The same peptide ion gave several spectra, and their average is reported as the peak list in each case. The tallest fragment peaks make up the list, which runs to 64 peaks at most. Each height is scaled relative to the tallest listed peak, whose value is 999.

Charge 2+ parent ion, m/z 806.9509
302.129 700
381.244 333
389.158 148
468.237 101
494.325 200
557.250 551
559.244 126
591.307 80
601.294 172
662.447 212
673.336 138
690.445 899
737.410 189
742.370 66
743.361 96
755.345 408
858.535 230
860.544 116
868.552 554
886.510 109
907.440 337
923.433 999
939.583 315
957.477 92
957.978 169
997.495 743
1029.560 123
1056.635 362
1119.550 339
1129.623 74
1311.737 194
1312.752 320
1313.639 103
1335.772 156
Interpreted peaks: 302.129 = y(3), 389.158 = y(4), 557.250 = y(6), 755.345 = y(8), 923.433 = y(10), 1119.550 = y(12), 381.244 = b(4), 494.325 = b(5), 690.445 = b(7), 858.535 = b(9), 1056.635 = b(11), 1311.737 = b(14), 662.447 = a(7)
Proposed peptides: {"GILPLPVPAPTPASPDA": "90%"}
Mods: none; Molecular formula: C75H121N17O22; Calculated mass: 1611.8872 Da; Share of listed intensity explained: 57%; Backbone bonds with an ion: 7 of 16; Order not fixed by the main ion series: G1-P4, P6-V7, P8-A9, P10-T11, P12-A13, P15-A17

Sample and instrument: The sample analysed here came from Zea mays. The experiment used CID for fragmentation.